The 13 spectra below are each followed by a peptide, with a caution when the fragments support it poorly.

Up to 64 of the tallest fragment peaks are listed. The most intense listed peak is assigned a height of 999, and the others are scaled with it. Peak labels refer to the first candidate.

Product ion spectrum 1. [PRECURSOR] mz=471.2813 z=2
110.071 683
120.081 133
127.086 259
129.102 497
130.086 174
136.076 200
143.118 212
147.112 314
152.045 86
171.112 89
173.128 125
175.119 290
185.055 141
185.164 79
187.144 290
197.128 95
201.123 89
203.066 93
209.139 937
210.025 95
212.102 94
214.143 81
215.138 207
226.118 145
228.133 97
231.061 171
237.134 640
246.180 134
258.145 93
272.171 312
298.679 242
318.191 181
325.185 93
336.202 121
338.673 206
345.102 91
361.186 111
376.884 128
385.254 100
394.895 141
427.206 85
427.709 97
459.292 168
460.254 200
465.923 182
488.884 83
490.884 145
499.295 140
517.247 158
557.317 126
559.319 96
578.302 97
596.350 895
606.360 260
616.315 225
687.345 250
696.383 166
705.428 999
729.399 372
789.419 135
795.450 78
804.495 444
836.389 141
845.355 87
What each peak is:
y1: 147.112
y2: 246.180
y4: 459.292
y5: 606.360
y6: 705.428
y7: 804.495
b2: 237.134
b3: 336.202
b6: 696.383
b7: 795.450
y1-H2O: 129.102
y1-NH3: 130.086
b3-H2O: 318.191
a2: 209.139
internal-FGK(fo): 361.186
internal-VFGK(fo): 460.254
imm. H: 110.071
imm. F: 120.081
Peptide candidates:
1) HVVFGK(fo)VK - good, 90%
Molecular formula: C45H72N12O10 | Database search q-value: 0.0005 | Protein match: Peptidyl-prolyl cis-trans isomerase A (PPIA, P62937) | Residues the ladder does not order: G5-K6

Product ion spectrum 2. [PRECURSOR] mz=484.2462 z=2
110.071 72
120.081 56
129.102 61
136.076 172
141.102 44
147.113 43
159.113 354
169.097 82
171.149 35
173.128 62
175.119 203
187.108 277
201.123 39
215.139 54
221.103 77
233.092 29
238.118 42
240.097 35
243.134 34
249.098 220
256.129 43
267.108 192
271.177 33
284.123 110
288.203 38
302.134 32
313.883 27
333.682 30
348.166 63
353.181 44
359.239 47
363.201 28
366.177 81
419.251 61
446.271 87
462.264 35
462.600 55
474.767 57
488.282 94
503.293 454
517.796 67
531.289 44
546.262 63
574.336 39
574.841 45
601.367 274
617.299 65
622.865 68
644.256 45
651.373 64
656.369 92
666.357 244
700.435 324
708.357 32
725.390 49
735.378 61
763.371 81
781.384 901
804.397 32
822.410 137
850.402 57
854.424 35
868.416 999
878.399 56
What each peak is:
y1: 175.119
y2: 288.203
y4: 446.271
y5: 503.293
y6: 666.357
y6++: 333.682
y7: 781.384
y8: 868.416
b2: 187.108
b3: 302.134
y2-NH3: 271.177
y7-H2O: 763.371
y8-H2O: 850.402
b2-H2O: 169.097
b3-H2O: 284.123
a2: 159.113
internal-TL: 215.139
imm. Y: 136.076
Peptide candidates:
1) VSS(fo)YGGTLR - good, 90%
Molecular formula: C41H66N12O15 | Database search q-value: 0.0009 | Protein match: Laminin subunit alpha-5 (LAMA5, O15230) | Residues the ladder does not order: G6-T7

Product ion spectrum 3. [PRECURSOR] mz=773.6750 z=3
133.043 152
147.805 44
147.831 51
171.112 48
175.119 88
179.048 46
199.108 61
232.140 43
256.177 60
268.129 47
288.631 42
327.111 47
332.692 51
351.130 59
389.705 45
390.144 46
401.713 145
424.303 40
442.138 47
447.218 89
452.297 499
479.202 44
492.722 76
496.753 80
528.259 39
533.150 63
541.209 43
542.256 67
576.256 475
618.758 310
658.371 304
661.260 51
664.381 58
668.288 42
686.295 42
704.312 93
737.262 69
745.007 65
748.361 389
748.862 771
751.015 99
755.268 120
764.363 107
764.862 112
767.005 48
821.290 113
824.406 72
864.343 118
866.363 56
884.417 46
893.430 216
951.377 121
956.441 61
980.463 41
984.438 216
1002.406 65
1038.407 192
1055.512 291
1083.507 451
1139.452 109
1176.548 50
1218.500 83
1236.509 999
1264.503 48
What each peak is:
y1: 175.119
y2: 232.140
y4: 479.202
y5: 576.256
y5++: 288.631
y6: 704.312
y7: 864.343
y8: 951.377
y9: 1038.407
y10: 1139.452
y11: 1236.509
y11++: 618.758
y12++: 668.288
b2: 256.177
b4: 452.297
b6: 664.381
b6++: 332.692
b7: 824.406
b8: 984.438
b8++: 492.722
b9: 1083.507
b9++: 542.256
y11-H2O: 1218.500
a4: 424.303
a8: 956.441
a9: 1055.512
internal-PT-CO: 171.112
internal-PT: 199.108
internal-PS(fo)C(cam)C(cam): 533.150
internal-PTSSC(cam)Q: 661.260
imm. C(cam): 133.043
Peptide candidates:
1) RVPVPS(fo)C(cam)C(cam)VPTSSC(cam)QPSC(cam)GR - good, 90%
Molecular formula: C91H151N31O32S4 | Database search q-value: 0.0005 | Protein match: Keratin-associated protein 10-12 (KRTAP10-12, P60413) | Residues the ladder does not order: R1-V2, P3-V4, P5-S6, S17-C18

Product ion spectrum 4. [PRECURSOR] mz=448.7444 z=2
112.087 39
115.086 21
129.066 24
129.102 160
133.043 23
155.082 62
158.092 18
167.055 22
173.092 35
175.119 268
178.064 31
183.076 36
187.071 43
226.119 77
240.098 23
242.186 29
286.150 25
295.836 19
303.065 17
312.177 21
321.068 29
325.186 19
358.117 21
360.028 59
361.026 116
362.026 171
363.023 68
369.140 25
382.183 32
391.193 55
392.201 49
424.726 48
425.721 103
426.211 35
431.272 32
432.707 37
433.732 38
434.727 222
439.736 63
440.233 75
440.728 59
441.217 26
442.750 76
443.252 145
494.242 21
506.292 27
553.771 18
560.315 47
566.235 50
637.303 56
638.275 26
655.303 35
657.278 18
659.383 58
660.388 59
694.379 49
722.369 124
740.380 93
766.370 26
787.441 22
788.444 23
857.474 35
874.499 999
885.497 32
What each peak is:
y1: 175.119
y3: 391.193
y5: 655.303
y6++: 392.201
b2: 242.186
b4: 506.292
b6: 722.369
y1-NH3: 158.092
y2-H2O: 286.150
y5-NH3: 638.275
y6-NH3: 766.370
a6: 694.379
prec-H2O++: 439.736
prec-NH3++: 440.233
imm. R-NH3: 112.087
Peptide candidates:
1) IKLESER, carrying a sodium ion in place of a proton (+21.982 Da) at an undetermined site - good, 90%

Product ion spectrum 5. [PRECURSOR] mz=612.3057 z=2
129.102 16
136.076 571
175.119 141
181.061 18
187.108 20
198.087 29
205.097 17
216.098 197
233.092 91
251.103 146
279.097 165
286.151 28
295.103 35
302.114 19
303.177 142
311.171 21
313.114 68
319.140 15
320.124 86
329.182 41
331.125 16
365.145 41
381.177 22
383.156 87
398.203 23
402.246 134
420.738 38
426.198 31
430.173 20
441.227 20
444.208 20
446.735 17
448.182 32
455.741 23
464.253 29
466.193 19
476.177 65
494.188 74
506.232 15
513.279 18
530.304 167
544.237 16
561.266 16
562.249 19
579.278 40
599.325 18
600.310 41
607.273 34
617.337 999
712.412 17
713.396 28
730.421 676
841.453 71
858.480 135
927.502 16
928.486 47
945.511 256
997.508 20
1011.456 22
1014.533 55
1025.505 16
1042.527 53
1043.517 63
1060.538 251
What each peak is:
y1: 175.119
y2: 303.177
y3: 402.246
y4: 530.304
y5: 617.337
y6: 730.421
y7: 858.480
y8: 945.511
y9: 1060.538
b2: 279.097
b4: 494.188
b5: 607.273
y2-NH3: 286.151
y4-NH3: 513.279
y5-H2O: 599.325
y5-NH3: 600.310
y6-H2O: 712.412
y6-NH3: 713.396
y7-NH3: 841.453
y7-H2O++: 420.738
y8-H2O: 927.502
y8-NH3: 928.486
y8-H2O++: 464.253
y9-H2O: 1042.527
y9-NH3: 1043.517
b4-H2O: 476.177
a2: 251.103
a4: 466.193
a5: 579.278
internal-SQ-H2O: 198.087
internal-SQ: 216.098
internal-SQL-H2O: 311.171
internal-S(fo)SQ-H2O: 313.114
internal-SQL: 329.182
internal-S(fo)SQ: 331.125
internal-S(fo)SQL: 444.208
imm. Y: 136.076
Peptide candidates:
1) YS(fo)SQLSQVQR - good, 90%
Molecular formula: C51H82N16O19 | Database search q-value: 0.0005 | Protein match: Keratin, type I cuticular Ha3-I (KRT33A, O76009) | Residues the ladder does not order: none

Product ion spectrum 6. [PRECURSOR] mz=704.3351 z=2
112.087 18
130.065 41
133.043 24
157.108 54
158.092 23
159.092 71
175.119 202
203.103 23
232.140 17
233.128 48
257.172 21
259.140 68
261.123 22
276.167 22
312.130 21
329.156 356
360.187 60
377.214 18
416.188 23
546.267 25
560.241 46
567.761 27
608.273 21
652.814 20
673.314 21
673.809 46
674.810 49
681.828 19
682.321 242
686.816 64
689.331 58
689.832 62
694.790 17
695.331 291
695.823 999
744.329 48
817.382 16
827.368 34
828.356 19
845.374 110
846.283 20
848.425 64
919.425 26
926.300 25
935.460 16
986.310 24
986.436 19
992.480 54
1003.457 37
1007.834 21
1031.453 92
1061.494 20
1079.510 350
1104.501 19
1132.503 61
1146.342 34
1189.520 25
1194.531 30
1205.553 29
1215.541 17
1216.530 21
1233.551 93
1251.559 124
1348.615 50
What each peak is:
y1: 175.119
y2: 276.167
y3: 377.214
y7: 848.425
y8: 935.460
y9: 992.480
y10: 1079.510
y11: 1194.531
y12: 1251.559
b3: 329.156
b4: 416.188
b6: 560.241
b8: 744.329
b9: 845.374
b10: 1031.453
b11: 1132.503
b12: 1233.551
y1-H2O: 157.108
y1-NH3: 158.092
y2-NH3: 259.140
y3-NH3: 360.187
y4-NH3: 546.267
y10-H2O: 1061.494
b3-NH3: 312.130
b9-H2O: 827.368
b9-NH3: 828.356
b12-H2O: 1215.541
b12-NH3: 1216.530
b12-H2O++: 608.273
a9: 817.382
a10: 1003.457
a11: 1104.501
a12: 1205.553
prec-H2O++: 695.331
prec-NH3++: 695.823
internal-TT: 203.103
imm. R-NH3: 112.087
imm. W: 159.092
Peptide candidates:
1) RGDSGSP(ox)ATWTTR - fair, 75%

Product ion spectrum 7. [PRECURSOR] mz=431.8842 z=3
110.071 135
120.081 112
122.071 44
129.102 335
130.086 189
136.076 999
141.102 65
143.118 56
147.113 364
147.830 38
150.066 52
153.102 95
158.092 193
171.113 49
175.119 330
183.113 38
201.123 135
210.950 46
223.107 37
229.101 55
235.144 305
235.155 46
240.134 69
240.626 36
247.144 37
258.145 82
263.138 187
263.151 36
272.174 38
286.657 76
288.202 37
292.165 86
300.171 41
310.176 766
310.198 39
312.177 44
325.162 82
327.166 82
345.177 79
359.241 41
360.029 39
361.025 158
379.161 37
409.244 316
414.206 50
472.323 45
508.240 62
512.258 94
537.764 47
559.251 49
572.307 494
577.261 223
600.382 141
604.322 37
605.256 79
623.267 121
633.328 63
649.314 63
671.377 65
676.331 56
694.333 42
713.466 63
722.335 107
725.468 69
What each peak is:
y1: 147.113
y2: 310.176
y3: 409.244
y4: 572.307
y4++: 286.657
y5: 671.377
b2: 258.145
b3: 345.177
b4: 508.240
b5: 623.267
b6: 722.335
y1-H2O: 129.102
y1-NH3: 130.086
y2-H2O: 292.165
b2-H2O: 240.134
b3-H2O: 327.166
b5-H2O: 605.256
internal-VY-CO: 235.144
internal-VY: 263.138
imm. Y: 136.076
Peptide candidates:
1) KESYS(fo)VYVYK - good, 90%
Molecular formula: C61H88N12O19 | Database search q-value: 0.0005 | Residues the ladder does not order: K1-E2

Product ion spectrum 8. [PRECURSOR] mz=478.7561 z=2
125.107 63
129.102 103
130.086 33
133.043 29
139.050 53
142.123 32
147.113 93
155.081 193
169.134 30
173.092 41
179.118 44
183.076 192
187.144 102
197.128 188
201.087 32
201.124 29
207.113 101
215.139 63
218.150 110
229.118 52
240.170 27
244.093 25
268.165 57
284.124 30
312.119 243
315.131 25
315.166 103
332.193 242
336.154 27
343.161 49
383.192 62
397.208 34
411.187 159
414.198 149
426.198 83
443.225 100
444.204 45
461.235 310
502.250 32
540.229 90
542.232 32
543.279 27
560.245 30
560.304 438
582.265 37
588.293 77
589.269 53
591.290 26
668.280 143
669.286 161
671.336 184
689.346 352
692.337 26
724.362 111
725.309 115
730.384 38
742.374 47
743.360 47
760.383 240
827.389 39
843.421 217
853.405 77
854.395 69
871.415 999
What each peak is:
y1: 147.113
y2: 218.150
y3: 332.193
y4: 461.235
y5: 560.304
y6: 689.346
y7: 760.383
y8: 843.421
b2: 197.128
b3: 268.165
b4: 397.208
y1-H2O: 129.102
y1-NH3: 130.086
y2-NH3: 201.124
y3-NH3: 315.166
y4-H2O: 443.225
y4-NH3: 444.204
y5-NH3: 543.279
y6-H2O: 671.336
y7-H2O: 742.374
y7-NH3: 743.360
b2-H2O: 179.118
a2: 169.134
a3: 240.170
internal-T(-h2o)A: 155.081
internal-AE-CO: 173.092
internal-AE-H2O: 183.076
internal-AE: 201.087
internal-EV: 229.118
internal-EN: 244.093
internal-T(-h2o)AE: 284.124
internal-ENA: 315.131
internal-VEN: 343.161
internal-T(-h2o)AEV: 383.192
internal-VENA: 414.198
Peptide candidates:
1) LT(-h2o)AEVENAK - good, 90%
Molecular formula: C41H69N11O15 | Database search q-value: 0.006 | Residues the ladder does not order: none

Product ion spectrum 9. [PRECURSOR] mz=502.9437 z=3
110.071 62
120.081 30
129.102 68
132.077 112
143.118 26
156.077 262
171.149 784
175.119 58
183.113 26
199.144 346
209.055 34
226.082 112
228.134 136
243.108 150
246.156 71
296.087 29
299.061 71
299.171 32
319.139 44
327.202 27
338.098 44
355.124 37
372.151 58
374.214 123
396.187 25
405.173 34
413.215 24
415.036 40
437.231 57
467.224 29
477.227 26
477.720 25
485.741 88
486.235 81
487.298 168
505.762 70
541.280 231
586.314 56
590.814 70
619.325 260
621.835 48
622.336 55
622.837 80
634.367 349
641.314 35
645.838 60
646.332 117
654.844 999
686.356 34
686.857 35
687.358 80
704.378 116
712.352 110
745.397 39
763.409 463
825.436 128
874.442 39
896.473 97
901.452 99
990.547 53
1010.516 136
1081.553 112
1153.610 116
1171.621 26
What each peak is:
y1: 156.077
y2: 319.139
y4: 641.314
y5: 712.352
y6: 825.436
y7: 896.473
y8: 1010.516
y8++: 505.762
y9: 1081.553
y9++: 541.280
y10++: 590.814
y11++: 619.325
y12++: 654.844
y13++: 704.378
b2: 199.144
b4: 327.202
y12-NH3++: 646.332
a2: 171.149
internal-VAG: 228.134
internal-NAL: 299.171
imm. H: 110.071
Peptide candidates:
1) VVAGVANALAHK(cam)YH - tentative, 40%
2) VVAGVANALAH(cam)KYH - speculative, 35%
Localization is not certain.

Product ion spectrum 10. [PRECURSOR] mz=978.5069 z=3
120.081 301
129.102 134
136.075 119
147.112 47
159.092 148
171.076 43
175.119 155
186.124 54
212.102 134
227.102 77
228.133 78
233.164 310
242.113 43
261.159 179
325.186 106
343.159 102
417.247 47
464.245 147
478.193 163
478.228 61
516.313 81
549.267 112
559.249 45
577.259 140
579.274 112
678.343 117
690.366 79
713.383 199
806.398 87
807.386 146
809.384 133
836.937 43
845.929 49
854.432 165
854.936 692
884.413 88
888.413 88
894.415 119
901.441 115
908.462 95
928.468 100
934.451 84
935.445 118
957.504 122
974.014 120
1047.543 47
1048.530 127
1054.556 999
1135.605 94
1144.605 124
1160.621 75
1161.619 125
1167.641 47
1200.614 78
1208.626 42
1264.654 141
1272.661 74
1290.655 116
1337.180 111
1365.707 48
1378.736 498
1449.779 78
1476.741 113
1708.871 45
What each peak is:
y1: 175.119
y4: 464.245
y5: 579.274
y6: 678.343
y7: 807.386
y8: 935.445
y9: 1048.530
y10: 1161.619
y11: 1290.655
y12: 1476.741
y16++: 974.014
y19++: 1144.605
y20++: 1208.626
y21++: 1272.661
y22++: 1337.180
b2: 261.159
b7: 888.413
y15-H2O++: 908.462
y19-H2O++: 1135.605
a2: 233.164
imm. F: 120.081
imm. W: 159.092
Peptide candidates:
1) FLEQQNQVLQTKWELLQQ(deam)VDTSTR - fair, 75%
2) FLEQQNQVLQTKWELLQ(deam)QVDTSTR - speculative, 25%
Localization is not certain.
Protein match: Keratin, type II cytoskeletal 1 (KRT1, P04264)

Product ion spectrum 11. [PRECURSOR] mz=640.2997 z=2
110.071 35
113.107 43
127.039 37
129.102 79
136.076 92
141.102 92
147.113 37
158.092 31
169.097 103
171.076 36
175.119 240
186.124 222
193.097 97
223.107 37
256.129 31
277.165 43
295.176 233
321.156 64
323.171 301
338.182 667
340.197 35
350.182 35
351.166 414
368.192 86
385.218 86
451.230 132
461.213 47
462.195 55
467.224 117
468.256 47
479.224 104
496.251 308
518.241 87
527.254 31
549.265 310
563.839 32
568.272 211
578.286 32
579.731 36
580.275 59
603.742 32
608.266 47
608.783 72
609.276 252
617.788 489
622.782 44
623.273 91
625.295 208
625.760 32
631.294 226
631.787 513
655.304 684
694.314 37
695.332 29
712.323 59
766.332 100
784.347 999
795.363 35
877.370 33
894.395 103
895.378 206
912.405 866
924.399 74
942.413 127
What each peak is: none made
Peptide candidates: unidentified

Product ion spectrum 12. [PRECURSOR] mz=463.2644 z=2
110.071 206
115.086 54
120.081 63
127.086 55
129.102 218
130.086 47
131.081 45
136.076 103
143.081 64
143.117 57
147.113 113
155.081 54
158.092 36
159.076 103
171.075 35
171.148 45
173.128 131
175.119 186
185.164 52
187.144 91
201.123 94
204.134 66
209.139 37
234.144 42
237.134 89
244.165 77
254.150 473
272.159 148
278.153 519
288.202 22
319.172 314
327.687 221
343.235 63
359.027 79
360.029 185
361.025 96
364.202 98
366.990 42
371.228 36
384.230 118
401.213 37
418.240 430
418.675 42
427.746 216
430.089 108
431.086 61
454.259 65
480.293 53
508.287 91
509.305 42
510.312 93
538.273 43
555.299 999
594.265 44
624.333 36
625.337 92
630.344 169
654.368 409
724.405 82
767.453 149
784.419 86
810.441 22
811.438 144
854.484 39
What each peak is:
y1: 175.119
y3: 319.172
y4: 418.240
y5: 555.299
y5++: 278.153
y6: 654.368
y6++: 327.687
y7: 767.453
y7++: 384.230
y8: 854.484
y8++: 427.746
b2: 159.076
b3: 272.159
b4: 371.228
b5: 508.287
y1-NH3: 158.092
y4-NH3: 401.213
y5-NH3: 538.273
b3-H2O: 254.150
a2: 131.081
a3: 244.165
a4: 343.235
a5: 480.293
prec-H2O++: 454.259
internal-SL-CO: 173.128
internal-SL: 201.123
internal-VH-CO: 209.139
internal-VH: 237.134
imm. H: 110.071
Peptide candidates:
1) ASLVHVGSR - firm, 99%
Molecular formula: C39H68N14O12 | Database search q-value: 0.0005 | Protein match: von Willebrand factor A domain-containing protein 1 (VWA1, Q6PCB0) | Residues the ladder does not order: G7-S8

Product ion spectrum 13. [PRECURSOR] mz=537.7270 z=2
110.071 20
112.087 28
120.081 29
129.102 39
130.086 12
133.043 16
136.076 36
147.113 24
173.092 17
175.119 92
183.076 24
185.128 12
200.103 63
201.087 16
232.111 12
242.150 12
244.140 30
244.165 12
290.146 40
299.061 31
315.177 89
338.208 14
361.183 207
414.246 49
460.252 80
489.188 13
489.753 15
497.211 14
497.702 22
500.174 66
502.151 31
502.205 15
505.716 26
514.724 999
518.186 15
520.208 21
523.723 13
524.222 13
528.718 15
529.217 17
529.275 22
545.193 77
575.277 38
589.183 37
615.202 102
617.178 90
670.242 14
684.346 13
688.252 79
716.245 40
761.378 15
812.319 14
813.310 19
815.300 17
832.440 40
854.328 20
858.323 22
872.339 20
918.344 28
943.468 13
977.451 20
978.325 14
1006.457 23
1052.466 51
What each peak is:
y1: 175.119
y2: 290.146
y3: 361.183
y4: 460.252
b5: 615.202
prec-H2O++: 528.718
prec-NH3++: 529.217
imm. H: 110.071
imm. R-NH3: 112.087
imm. C(cam): 133.043
Peptide candidates:
1) EMHC(cam)GVAS(fo)R - good, 90%
Molecular formula: C41H67N15O15S2 | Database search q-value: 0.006 | Protein match: Retinoic acid receptor RXR-beta (RXRB, P28702) | Residues the ladder does not order: E1-G5

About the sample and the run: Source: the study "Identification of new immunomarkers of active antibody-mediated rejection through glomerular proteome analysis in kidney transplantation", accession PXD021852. Organism of origin: Homo sapiens. Fifty glomerular sections laser-microdissected from FFPE biopsies; formalin cross-link reversal, short SDS-PAGE, in-gel trypsin digestion; nanoLC C18 50 cm, 55 min gradient, Orbitrap Fusion Lumos positive DDA HCD; Mascot search, label-free XIC quantification. The enzyme used for digestion was trypsin. Data acquired on Orbitrap Fusion Lumos.